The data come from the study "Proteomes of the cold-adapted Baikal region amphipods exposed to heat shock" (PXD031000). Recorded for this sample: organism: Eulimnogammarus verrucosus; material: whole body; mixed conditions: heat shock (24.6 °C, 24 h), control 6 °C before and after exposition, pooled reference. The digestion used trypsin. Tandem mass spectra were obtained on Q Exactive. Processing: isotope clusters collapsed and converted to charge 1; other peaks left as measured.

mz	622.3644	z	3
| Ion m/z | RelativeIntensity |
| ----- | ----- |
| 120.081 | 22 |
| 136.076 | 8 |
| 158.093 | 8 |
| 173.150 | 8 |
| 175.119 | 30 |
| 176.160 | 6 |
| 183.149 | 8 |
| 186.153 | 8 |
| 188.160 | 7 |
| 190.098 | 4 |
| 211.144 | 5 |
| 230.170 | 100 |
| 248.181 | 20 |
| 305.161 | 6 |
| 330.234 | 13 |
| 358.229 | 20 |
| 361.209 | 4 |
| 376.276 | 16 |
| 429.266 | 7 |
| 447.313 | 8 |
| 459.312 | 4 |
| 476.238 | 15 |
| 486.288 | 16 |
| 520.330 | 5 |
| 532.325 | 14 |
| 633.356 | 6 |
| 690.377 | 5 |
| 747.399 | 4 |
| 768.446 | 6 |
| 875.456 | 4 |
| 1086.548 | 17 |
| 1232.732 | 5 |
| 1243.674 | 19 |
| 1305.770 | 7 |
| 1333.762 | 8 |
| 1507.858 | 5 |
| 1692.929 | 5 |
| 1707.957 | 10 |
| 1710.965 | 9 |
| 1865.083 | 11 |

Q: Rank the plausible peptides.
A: [TMT6plex]-QAGFGGQTK[TMT6plex]PIFR - high, 99%

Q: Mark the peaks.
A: 175.119 -> y1+ | 532.325 -> y4+ | 1232.732 -> y9+ | 1507.858 -> y12+ | 358.229 -> b1+ | 429.266 -> b2+ | 486.288 -> b3+ | 633.356 -> b4+ | 690.377 -> b5+ | 747.399 -> b6+ | 875.456 -> b7+ | 1333.762 -> b9+ | 158.093 -> y1-NH3+ | 305.161 -> y2-NH3+ | 330.234 -> a1+ | 1305.770 -> a9+ | 1865.083 -> precursor+ | 120.081 -> imm. F | 230.170 -> tag ion